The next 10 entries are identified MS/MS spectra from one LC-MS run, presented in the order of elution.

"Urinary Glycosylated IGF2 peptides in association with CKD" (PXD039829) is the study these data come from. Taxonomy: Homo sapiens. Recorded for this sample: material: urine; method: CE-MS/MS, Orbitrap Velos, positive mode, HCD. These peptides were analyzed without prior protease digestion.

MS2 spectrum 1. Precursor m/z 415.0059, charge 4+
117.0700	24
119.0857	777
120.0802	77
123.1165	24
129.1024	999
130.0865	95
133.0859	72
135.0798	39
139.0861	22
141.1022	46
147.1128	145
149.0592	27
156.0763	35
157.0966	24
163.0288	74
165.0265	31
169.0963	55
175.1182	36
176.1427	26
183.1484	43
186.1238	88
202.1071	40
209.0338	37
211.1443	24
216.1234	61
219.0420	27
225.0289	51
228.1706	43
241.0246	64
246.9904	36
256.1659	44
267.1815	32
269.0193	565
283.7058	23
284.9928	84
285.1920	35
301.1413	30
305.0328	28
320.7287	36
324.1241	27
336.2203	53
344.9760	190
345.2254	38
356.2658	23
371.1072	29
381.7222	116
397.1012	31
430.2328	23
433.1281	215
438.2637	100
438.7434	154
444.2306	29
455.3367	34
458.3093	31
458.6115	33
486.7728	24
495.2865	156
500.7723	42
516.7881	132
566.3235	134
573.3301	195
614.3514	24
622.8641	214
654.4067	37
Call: GKVKVGVNGFGRIGRL
Confidence: almost certain
Elemental formula: C74H129N25O18; Calculated mass: 1655.9947 Da; Error: -0.1 ppm; Matched intensity: 19%; Bonds covered: 9 of 15
Fragment annotation:
- immonium F, 120.0802
- b2-17, 169.0963
- b2, 186.1238
- b3-18, 267.1815
- b3, 285.1920
- y6^2, 336.2203
- y3, 345.2254
- y8^2, 438.2637
- y4, 458.3093
- y9-17^2, 486.7728
- y9^2, 495.2865
- y11^2, 573.3301
- y12-17^2, 614.3514
- y12^2, 622.8641
- y6-17, 654.4067

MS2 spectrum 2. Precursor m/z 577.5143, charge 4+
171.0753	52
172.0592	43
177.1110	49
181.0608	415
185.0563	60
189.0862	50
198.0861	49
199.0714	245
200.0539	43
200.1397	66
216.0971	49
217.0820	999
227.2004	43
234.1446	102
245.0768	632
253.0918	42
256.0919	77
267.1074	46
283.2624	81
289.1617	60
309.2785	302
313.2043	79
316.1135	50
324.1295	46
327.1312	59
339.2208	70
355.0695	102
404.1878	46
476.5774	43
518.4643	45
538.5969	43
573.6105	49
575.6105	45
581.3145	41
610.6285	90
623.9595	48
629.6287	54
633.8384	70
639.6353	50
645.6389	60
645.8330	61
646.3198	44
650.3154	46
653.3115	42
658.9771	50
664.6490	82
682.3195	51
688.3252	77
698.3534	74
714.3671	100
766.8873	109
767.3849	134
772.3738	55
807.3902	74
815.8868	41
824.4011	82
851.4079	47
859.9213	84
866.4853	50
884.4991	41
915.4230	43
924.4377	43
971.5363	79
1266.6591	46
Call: DEAGSEADHEGTHSTKRGHAKS
Confidence: almost certain
Elemental formula: C91H143N33O38; Calculated mass: 2306.0272 Da; Error: +0.4 ppm; Matched intensity: 55%; Bonds covered: 12 of 21
Fragment annotation:
- int ST-18, 171.0753
- int ST, 189.0862
- int AGS-18, 198.0861
- int AK, 200.1397
- int AGS, 216.0971
- a2, 217.0820
- y2, 234.1446
- b2, 245.0768
- int DH, 253.0918
- int HE, 267.1074
- b3, 316.1135
- int ADH, 324.1295
- y16^3, 573.6105
- y12^2, 633.8384
- y18^3, 645.6389
- y19^3, 664.6490
- y20^3, 688.3252
- y13^2, 698.3534
- y14^2, 766.8873
- y14^2 isotope, 767.3849
- y15-17^2, 815.8868
- y15^2, 824.4011
- y16-17^2, 851.4079
- y16^2, 859.9213
- y8-18, 866.4853
- y8, 884.4991
- y17-18^2, 915.4230
- y17^2, 924.4377
- y9, 971.5363
- y12, 1266.6591

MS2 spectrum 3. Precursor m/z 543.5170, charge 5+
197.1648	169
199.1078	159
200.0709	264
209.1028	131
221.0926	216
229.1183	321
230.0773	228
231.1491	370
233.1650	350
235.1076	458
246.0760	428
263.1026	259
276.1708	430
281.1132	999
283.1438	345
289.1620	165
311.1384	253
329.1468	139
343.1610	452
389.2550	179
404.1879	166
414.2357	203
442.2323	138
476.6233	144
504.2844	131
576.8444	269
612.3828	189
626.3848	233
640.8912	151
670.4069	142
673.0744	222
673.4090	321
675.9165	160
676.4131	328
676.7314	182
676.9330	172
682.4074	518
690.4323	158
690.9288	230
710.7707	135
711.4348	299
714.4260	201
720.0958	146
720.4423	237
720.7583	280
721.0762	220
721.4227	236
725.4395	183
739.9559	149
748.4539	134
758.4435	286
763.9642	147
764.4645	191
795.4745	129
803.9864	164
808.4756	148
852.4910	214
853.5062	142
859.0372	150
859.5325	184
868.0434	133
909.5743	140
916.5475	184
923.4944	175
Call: FKIDNVKKARVQVVAGKKYFIDF
Confidence: highly likely
Elemental formula: C129H205N33O31; Calculated mass: 2712.5479 Da; Error: +0.3 ppm; Matched intensity: 18%; Bonds covered: 6 of 22
Fragment annotation:
- y2-18, 263.1026
- b2, 276.1708
- y2, 281.1132
- b3, 389.2550
- b12^3, 476.6233
- b4, 504.2844
- b12^2, 714.4260
- b13^2, 763.9642
- b13^2 isotope, 764.4645

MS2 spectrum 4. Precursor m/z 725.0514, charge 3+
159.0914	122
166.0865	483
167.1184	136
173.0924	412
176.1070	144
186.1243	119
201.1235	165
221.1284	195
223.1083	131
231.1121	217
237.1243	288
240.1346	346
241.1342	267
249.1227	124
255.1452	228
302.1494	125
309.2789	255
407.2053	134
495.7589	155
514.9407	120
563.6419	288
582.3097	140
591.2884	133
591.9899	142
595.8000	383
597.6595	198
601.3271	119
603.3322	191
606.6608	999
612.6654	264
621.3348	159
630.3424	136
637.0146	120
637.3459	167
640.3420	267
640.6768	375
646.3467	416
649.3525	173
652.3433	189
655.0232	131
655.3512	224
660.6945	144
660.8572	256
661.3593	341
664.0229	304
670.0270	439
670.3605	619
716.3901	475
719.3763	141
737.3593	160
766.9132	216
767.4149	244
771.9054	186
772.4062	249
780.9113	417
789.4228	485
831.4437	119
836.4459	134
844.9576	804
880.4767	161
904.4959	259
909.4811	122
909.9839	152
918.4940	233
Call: YSRTQTPRAELKEKFTAF
Confidence: almost certain
Elemental formula: C98H153N27O29; Calculated mass: 2172.1328 Da; Error: -0.2 ppm; Matched intensity: 30%; Bonds covered: 11 of 17
Fragment annotation:
- y1, 166.0865
- a2, 223.1083
- y2, 237.1243
- b3, 407.2053
- b8^2, 495.7589
- b10^2, 595.8000
- b11^2, 652.3433
- b12^2, 716.3901
- prec-17^3, 719.3763
- b6, 737.3593
- b13-18^2, 771.9054
- b13-18^2 isotope, 772.4062
- b13^2, 780.9113
- b14-17^2, 836.4459
- b14^2, 844.9576
- b15-18^2, 909.4811
- b15-17^2, 909.9839
- b15^2, 918.4940

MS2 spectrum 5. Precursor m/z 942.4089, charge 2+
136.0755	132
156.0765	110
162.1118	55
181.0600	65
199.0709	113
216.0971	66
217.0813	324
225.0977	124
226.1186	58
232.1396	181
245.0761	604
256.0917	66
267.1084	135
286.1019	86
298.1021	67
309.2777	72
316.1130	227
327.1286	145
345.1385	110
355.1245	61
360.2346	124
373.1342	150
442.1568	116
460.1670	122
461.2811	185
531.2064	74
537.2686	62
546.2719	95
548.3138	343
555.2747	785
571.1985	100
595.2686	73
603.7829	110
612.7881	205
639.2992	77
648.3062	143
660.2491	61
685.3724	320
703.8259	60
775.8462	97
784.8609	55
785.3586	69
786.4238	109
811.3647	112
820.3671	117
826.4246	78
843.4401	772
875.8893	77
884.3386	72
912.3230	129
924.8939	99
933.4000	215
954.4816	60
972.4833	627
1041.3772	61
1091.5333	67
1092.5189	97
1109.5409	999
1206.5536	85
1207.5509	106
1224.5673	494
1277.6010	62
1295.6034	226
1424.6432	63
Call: DEAGSEADHEGTHSTKRG
Confidence: almost certain
Elemental formula: C73H114N26O33; Calculated mass: 1882.8042 Da; Error: -0.5 ppm; Matched intensity: 88%; Bonds covered: 15 of 17
Fragment annotation:
- int AGS, 216.0971
- a2, 217.0813
- int HS, 225.0977
- y2, 232.1396
- b2, 245.0761
- int HE, 267.1084
- b3-18, 298.1021
- b3, 316.1130
- a4, 345.1385
- b4-18, 355.1245
- y3, 360.2346
- b4, 373.1342
- b5-18, 442.1568
- b5, 460.1670
- y4, 461.2811
- y10-18^2, 546.2719
- y5, 548.3138
- y10^2, 555.2747
- b6-18, 571.1985
- y11-18^2, 603.7829
- y11^2, 612.7881
- y12-18^2, 639.2992
- y12^2, 648.3062
- b7, 660.2491
- y6, 685.3724
- y13-18^2, 703.8259
- y15-18^2, 775.8462
- y15^2, 784.8609
- y15^2 isotope, 785.3586
- y7, 786.4238
- y16-18^2, 811.3647
- y16^2, 820.3671
- y8, 843.4401
- y17-18^2, 875.8893
- a9, 884.3386
- b9, 912.3230
- prec-18^2, 933.4000
- y9, 972.4833
- b10, 1041.3772
- y10-18, 1091.5333
- y10-17, 1092.5189
- y10, 1109.5409
- y11-18, 1206.5536
- y11-17, 1207.5509
- y11, 1224.5673
- y12-18, 1277.6010
- y12, 1295.6034
- y13, 1424.6432

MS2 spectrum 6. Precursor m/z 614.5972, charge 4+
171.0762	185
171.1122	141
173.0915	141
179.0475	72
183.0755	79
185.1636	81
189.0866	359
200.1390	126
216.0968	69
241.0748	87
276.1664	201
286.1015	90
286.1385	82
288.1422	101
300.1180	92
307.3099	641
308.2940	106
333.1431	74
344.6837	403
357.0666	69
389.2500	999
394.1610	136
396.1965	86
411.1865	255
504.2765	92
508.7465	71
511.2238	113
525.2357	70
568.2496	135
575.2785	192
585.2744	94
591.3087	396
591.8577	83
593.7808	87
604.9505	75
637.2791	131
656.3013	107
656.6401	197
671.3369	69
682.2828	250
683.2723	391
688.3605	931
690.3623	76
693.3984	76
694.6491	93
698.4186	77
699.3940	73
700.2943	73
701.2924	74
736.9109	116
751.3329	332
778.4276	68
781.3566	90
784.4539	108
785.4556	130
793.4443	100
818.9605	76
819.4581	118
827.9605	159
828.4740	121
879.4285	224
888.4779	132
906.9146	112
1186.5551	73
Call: VAKNTNNKISRLLDSLPSDTRL
Confidence: highly likely
Elemental formula: C104H183N33O35; Calculated mass: 2454.3554 Da; Error: +1.7 ppm; Matched intensity: 37%; Bonds covered: 9 of 21
Fragment annotation:
- b2, 171.1122
- int PSD, 300.1180
- y6^2, 344.6837
- y3, 389.2500
- y4, 504.2765
- y5, 591.3087
- y6-17, 671.3369
- y6, 688.3605
- y13^2, 736.9109
- b14^2, 784.4539
- y14^2, 793.4443
- b15-18^2, 818.9605
- b15-17^2, 819.4581
- b15^2, 827.9605
- y8, 888.4779

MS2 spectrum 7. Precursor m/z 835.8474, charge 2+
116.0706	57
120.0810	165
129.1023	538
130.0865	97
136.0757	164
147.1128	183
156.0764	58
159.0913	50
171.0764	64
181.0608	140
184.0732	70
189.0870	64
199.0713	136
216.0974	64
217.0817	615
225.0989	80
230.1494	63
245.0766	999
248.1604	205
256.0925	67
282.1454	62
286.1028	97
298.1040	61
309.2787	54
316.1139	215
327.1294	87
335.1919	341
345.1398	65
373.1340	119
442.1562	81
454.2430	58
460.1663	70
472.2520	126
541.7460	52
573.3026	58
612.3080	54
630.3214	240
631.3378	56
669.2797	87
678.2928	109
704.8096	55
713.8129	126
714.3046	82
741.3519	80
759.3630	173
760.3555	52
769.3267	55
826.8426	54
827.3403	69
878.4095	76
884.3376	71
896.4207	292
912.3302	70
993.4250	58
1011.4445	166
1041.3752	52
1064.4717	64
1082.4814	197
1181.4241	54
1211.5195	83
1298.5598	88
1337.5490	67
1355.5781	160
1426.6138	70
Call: DEAGSEADHEGTHSTK
Confidence: almost certain
Elemental formula: C65H99N21O31; Calculated mass: 1669.6816 Da; Error: -0.8 ppm; Matched intensity: 81%; Bonds covered: 14 of 15
Fragment annotation:
- y1-18, 129.1023
- y1-17, 130.0865
- y1, 147.1128
- int ST-18, 171.0764
- int ST, 189.0870
- int AGS, 216.0974
- a2, 217.0817
- int HS, 225.0989
- y2-18, 230.1494
- b2, 245.0766
- y2, 248.1604
- b3-18, 298.1040
- b3, 316.1139
- y3, 335.1919
- a4, 345.1398
- b4, 373.1340
- b5-18, 442.1562
- y4-18, 454.2430
- b5, 460.1663
- y4, 472.2520
- y10^2, 541.7460
- y5, 573.3026
- y6-18, 612.3080
- y6, 630.3214
- y13^2, 678.2928
- y14-18^2, 704.8096
- y14^2, 713.8129
- y7-18, 741.3519
- y7, 759.3630
- y15-18^2, 769.3267
- prec-18^2, 826.8426
- prec-17^2, 827.3403
- y8-18, 878.4095
- a9, 884.3376
- y8, 896.4207
- b9, 912.3302
- y9, 1011.4445
- b10, 1041.3752
- y10-18, 1064.4717
- y10, 1082.4814
- b12-18, 1181.4241
- y11, 1211.5195
- y12, 1298.5598
- y13, 1355.5781
- y14, 1426.6138

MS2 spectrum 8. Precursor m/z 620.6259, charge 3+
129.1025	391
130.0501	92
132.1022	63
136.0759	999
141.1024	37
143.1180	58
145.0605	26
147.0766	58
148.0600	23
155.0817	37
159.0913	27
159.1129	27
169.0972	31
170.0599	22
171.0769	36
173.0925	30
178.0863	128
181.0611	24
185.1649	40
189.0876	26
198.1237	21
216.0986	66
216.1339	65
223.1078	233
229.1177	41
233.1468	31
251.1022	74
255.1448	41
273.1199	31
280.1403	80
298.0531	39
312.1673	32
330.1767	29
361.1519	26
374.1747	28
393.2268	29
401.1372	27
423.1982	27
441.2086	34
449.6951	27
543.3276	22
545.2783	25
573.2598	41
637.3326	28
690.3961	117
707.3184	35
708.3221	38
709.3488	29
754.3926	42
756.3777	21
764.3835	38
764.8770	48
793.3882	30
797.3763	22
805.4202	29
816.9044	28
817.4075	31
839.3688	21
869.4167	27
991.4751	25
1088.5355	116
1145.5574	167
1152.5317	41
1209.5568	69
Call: YSQGSKGPGEDFRM(+15.99)ATL
Confidence: highly likely
Elemental formula: C79H122N22O28S; Calculated mass: 1858.8520 Da; Error: +2.1 ppm; Matched intensity: 51%; Bonds covered: 7 of 16
Fragment annotation:
- y1, 132.1022
- immonium Y, 136.0759
- a2, 223.1078
- y2, 233.1468
- b2, 251.1022
- int SQG, 273.1199
- int GSKG, 330.1767
- b3-18, 361.1519
- b9-17^2, 423.1982
- y5-64, 543.3276
- y6-64, 690.3961
- b7, 708.3221
- y6, 754.3926
- y7-64, 805.4202
- y7, 869.4167
- y10-64, 1088.5355
- y11-64, 1145.5574
- y10, 1152.5317
- y11, 1209.5568

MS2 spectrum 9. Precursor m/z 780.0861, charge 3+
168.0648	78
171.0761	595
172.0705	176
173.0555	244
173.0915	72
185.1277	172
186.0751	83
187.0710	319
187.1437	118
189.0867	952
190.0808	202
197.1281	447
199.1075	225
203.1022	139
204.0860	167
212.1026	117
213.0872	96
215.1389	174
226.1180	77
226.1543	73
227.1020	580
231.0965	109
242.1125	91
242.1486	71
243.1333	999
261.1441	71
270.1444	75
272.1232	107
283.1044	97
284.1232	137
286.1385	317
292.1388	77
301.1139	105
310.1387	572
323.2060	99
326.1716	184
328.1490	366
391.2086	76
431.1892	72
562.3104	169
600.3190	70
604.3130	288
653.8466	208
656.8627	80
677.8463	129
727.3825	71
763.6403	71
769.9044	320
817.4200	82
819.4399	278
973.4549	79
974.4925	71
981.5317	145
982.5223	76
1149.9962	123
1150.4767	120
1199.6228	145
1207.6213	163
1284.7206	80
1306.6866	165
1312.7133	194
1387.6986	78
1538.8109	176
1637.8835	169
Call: LAFPGHVFSRSLPEVPETIEL
Confidence: highly likely
Elemental formula: C109H168N26O31; Calculated mass: 2337.2369 Da; Error: -0.2 ppm; Matched intensity: 36%; Bonds covered: 7 of 20
Fragment annotation:
- b2, 185.1277
- y2-18, 243.1333
- y2, 261.1441
- int PGH, 292.1388
- int PET-18, 310.1387
- int PEV, 326.1716
- int PET, 328.1490
- int FSR, 391.2086
- b11^2, 600.3190
- y5, 604.3130
- b12^2, 656.8627
- b14^2, 769.9044
- b15^2, 819.4399
- b18-17^2, 974.4925
- b11, 1199.6228
- a12, 1284.7206
- b12, 1312.7133
- b14, 1538.8109
- b15, 1637.8835

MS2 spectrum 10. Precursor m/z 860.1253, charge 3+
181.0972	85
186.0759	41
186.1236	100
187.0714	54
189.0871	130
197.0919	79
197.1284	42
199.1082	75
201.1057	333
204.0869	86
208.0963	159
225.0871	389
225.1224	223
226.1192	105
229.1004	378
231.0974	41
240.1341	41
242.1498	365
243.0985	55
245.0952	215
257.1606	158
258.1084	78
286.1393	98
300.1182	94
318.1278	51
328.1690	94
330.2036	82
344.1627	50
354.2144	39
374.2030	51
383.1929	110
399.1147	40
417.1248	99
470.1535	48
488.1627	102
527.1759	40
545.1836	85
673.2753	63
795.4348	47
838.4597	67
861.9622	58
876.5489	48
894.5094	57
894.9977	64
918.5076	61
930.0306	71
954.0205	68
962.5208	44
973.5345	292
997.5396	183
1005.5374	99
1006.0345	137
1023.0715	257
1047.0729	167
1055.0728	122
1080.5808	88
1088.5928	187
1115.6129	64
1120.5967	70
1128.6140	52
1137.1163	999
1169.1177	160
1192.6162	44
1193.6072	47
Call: LQPM(+15.99)VSALNIRVGGTGMFTVRMAL
Confidence: highly likely
Elemental formula: C112H192N32O31S3; Calculated mass: 2577.3593 Da; Error: -2.0 ppm; Matched intensity: 32%; Bonds covered: 7 of 23
Fragment annotation:
- b2-17, 225.1224
- b2, 242.1498
- y16^2, 861.9622
- y17^2, 918.5076
- y18^2, 954.0205
- y19^2, 997.5396
- y20^2, 1047.0729
- y21-64^2, 1088.5928
- y21^2, 1120.5967
- y22-64^2, 1137.1163
- y22^2, 1169.1177